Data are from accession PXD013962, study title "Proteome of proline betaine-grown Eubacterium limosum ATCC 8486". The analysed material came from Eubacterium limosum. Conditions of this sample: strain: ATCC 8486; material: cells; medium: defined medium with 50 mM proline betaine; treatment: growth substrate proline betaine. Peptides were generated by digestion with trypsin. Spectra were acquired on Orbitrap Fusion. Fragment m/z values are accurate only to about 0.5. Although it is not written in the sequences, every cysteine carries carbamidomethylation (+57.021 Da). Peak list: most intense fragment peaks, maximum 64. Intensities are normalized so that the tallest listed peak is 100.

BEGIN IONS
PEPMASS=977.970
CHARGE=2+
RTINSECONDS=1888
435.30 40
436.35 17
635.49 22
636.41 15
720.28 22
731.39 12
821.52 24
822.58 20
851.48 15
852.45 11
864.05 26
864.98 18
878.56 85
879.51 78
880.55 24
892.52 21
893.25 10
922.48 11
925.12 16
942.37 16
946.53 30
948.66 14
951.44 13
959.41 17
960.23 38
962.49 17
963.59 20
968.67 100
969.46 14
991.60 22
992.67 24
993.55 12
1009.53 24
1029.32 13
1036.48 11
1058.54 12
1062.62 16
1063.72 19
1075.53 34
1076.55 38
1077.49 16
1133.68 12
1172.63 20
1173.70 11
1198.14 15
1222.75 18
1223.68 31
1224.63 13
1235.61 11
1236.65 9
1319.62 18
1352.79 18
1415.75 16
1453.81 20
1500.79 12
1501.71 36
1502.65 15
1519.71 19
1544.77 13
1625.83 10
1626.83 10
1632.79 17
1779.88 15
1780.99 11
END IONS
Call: ILALEDQYSAMSDEELK (prob. 0.99)
Molecular formula: C84H135N19O32S
Monoisotopic mass: 1953.9241 Da
Measured neutral mass: 1953.925 Da
Peak annotations: 720.28 = y6 | 851.48 = y7 | 852.45 = y7 iso1 | 922.48 = y8 | 946.53 = b8 | 968.67 = precursor-H2O++ | 1009.53 = y9 | 1172.63 = y10 | 1173.70 = y10 iso1 | 1235.61 = b11 | 1236.65 = b11 iso1 | 1415.75 = y12 | 1544.77 = y13